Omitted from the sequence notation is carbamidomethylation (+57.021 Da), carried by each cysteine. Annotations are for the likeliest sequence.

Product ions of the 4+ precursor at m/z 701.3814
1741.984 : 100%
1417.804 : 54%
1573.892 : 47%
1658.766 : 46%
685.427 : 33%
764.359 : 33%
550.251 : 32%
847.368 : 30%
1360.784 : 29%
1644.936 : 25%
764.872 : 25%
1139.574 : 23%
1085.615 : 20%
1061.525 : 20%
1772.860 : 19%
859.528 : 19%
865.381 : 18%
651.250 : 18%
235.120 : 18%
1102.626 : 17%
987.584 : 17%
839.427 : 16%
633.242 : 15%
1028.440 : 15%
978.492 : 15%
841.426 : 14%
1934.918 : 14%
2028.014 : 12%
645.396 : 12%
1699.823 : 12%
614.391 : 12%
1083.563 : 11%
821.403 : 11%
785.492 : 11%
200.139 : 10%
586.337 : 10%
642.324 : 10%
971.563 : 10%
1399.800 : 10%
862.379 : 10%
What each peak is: 200.139 = b2+; 645.396 = y6+; 859.528 = y8+; 987.584 = y9+; 1061.525 = b11+; 1360.784 = y12+; 1399.800 = y13-H2O+; 1417.804 = y13+; 1573.892 = y15+; 1644.936 = y16+; 1741.984 = y17+; 2028.014 = b21-NH3+
Candidate: AKPGLSSFGESPAGVGPYLQTLIEGAKK
Match confidence: 90%
Modifications: none
Theoretical neutral mass: 2801.4963 Da
Explained intensity: 41%
Bonds covered: 9 of 27
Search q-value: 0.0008
From protein: Uncharacterized protein (NEMVEDRAFT_v1g236715, A7RX67)
Location: 70-97
Neutral mass: 2801.496 Da

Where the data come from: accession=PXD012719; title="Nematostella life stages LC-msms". Sample organism: Nematostella vectensis. Proteins were proteolysed with trypsin. For these measurements the instrument was Q Exactive. Processing: isotope clusters collapsed and converted to charge 1; other peaks left as measured.